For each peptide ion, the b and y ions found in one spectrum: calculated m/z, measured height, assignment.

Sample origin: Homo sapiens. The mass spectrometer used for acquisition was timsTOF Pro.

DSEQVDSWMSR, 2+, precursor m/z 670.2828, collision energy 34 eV
BEGIN PEAKS
* 262.151 [26] "y(2)"
* 332.109 [22] "b(3)"
* 393.191 [22] "y(3)"
* 460.167 [20] "b(4)"
* 559.236 [35] "b(5)"
* 579.271 [5] "y(4)"
* 666.303 [23] "y(5)"
* 761.295 [14] "b(7)"
* 781.330 [100] "y(6)"
* 880.398 [38] "y(7)"
* 1008.457 [3] "y(8)"
* 1078.415 [8] "b(9)"
* 1137.499 [16] "y(9)"
END PEAKS

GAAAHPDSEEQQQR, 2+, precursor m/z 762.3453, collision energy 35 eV
BEGIN PEAKS
* 408.199 [100] "b(5)"
* 817.380 [42] "y(6)"
* 965.396 [22] "b(10)"
* 1116.492 [54] "y(9)"
* 1253.551 [93] "y(10)"
* 1349.572 [77] "b(13)"
END PEAKS

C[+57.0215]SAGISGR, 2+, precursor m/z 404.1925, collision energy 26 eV
BEGIN PEAKS
* 319.172 [10] "y(3)"
* 376.129 [28] "b(4)"
* 432.257 [62] "y(4)"
* 489.278 [43] "y(5)"
* 560.315 [100] "y(6)"
* 647.347 [74] "y(7)"
END PEAKS

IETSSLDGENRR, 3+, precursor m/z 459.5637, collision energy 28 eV
BEGIN PEAKS
* 243.134 [36] "b(2)"
* 316.167 [48] "y(5)^2+"
* 331.220 [32] "y(2)"
* 445.263 [22] "y(3)"
* 517.255 [34] "y(9)^2+"
* 567.779 [100] "y(10)^2+"
* 631.327 [45] "y(5)"
* 631.330 [21] "b(6)"
* 632.300 [65] "y(11)^2+"
* 746.354 [32] "y(6)"
* 746.357 [41] "b(7)"
END PEAKS